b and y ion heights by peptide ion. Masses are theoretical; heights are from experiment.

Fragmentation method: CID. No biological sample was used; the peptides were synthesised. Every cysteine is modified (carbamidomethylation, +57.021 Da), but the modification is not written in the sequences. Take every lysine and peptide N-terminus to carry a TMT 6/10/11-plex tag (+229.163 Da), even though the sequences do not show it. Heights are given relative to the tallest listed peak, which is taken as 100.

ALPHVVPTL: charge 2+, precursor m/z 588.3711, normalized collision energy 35
233.150;4 [y2]
324.705;20 [b4 2+]
330.202;51 [y3]
374.239;29 [b5 2+]
414.291;5 [b2]
423.774;28 [b6 2+]
429.271;8 [y4]
472.300;3 [b7 2+]
511.344;2 [b3]
522.824;6 [b8 2+]
648.403;6 [b4]
747.471;15 [b5]
762.451;1 [y7]
846.540;100 [b6]

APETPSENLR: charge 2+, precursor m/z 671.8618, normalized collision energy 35
288.203;1 [y2]
301.207;36 [b1]
402.246;13 [y3]
521.762;2 [y9 2+]
527.303;24 [b3]
531.289;1 [y4]
618.321;1 [y5]
628.350;23 [b4]
715.373;15 [y6]
812.435;4 [b6]
816.421;27 [y7]
941.478;16 [b7]
945.464;2 [y8]
1042.516;100 [y9]
1055.521;8 [b8]
1168.605;7 [b9]

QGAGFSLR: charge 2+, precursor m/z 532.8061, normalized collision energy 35
175.119;44 [y1]
288.203;7 [y2]
358.229;86 [b1]
375.235;6 [y3]
415.250;14 [b2]
486.287;37 [b3]
522.303;5 [y4]
543.309;18 [b4]
579.325;23 [y5]
650.362;17 [y6]
690.377;63 [b5]
707.383;100 [y7]
777.409;80 [b6]
890.493;67 [b7]